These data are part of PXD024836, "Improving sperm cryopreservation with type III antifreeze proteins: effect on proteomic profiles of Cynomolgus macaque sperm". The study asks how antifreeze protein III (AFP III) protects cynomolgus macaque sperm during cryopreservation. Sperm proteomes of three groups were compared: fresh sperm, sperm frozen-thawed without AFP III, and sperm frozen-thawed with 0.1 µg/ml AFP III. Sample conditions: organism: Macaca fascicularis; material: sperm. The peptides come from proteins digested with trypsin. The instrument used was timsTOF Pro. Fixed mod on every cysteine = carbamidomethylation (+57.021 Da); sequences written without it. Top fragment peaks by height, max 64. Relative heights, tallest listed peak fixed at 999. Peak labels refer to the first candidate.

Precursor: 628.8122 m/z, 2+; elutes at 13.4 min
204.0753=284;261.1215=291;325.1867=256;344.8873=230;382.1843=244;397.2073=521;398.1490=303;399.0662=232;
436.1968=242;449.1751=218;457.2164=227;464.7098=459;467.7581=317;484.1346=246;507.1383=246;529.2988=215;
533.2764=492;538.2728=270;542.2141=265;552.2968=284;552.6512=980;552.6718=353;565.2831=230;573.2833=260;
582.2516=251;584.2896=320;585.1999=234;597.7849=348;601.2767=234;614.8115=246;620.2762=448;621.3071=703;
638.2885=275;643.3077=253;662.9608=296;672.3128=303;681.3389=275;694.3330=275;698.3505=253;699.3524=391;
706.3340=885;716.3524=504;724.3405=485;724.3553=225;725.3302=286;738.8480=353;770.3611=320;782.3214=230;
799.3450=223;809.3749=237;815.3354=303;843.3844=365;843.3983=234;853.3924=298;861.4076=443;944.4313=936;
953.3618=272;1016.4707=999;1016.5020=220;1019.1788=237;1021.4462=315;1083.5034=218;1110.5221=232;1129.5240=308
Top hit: not identified